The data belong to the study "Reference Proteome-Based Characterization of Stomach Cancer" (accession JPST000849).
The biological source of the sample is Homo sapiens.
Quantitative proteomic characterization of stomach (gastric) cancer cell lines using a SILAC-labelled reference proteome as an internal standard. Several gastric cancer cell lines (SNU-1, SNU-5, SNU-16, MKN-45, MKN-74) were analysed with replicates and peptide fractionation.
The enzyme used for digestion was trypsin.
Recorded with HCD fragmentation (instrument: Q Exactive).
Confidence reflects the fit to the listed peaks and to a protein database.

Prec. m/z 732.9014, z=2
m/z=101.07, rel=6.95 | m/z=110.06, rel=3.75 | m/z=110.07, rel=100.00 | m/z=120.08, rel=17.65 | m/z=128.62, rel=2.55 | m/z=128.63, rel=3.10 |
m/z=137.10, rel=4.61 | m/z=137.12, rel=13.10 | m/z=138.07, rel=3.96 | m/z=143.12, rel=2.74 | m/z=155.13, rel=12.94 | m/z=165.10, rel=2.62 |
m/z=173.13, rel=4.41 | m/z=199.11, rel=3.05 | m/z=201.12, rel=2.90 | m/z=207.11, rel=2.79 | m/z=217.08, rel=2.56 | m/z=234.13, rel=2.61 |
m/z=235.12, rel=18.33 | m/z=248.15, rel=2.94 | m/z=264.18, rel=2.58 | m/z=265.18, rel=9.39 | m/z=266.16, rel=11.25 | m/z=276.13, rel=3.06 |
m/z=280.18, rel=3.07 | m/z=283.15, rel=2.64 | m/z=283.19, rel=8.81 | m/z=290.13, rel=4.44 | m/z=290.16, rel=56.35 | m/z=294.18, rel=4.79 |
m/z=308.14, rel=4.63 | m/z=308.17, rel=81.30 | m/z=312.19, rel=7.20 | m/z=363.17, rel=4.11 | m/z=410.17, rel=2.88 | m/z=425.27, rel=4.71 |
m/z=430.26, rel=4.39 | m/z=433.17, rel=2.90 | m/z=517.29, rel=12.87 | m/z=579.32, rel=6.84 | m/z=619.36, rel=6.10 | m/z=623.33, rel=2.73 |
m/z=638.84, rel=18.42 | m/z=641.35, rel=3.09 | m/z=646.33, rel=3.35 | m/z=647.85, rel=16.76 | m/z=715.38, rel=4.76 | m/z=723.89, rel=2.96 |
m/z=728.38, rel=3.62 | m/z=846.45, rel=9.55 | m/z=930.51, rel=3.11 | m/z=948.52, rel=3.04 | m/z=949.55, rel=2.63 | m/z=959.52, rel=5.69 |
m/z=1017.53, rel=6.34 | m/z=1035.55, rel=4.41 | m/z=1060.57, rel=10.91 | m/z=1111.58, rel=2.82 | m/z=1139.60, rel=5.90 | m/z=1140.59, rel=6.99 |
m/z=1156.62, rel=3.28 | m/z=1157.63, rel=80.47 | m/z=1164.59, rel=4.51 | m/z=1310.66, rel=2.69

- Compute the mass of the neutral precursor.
  Multiplying (m/z − 1.00728) by 2 gives a neutral mass of 1463.788 Da.

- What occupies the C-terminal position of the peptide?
  K, that is, lysine.

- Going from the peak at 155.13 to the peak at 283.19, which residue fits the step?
  Measured gap 128.06 versus residue mass 128.06: a match to glutamine (Q).

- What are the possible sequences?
  - GIHPTIISESFQK(+8.01), 99%

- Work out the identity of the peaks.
  110.07 -> H immonium | 308.17 -> b3 | 1157.63 -> y10 | 290.16 -> b3-18 | 638.84 -> y11-18(2+) | 235.12 -> HP internal | 120.08 -> F immonium | 647.85 -> y11(2+) | 137.12 -> y1-18 | 155.13 -> y1 | 517.29 -> y4 | 266.16 -> y2-17 | 1060.57 -> y9 | 846.45 -> y7 | 265.18 -> y2-18 | 283.19 -> y2 | 312.19 -> PTI internal | 1140.59 -> y10-17 | 101.07 -> Q immonium | 579.32 -> y10(2+) | 1017.53 -> b10-18 | 619.36 -> b6 | 959.52 -> y8 | 294.18 -> PTI-18 internal | 425.27 -> PTII internal | 173.13 -> IS-28 internal | 1035.55 -> b10 | 430.26 -> y3 | 363.17 -> SFQ internal | 646.33 -> y5 | 930.51 -> b9-18 | 641.35 -> PTIISE internal | 280.18 -> a3 | 276.13 -> FQ internal | 199.11 -> PT internal | 948.52 -> b9 | 723.89 -> parent-18(2+) | 201.12 -> IS internal | 143.12 -> a2 | 1310.66 -> b12 | 217.08 -> SE internal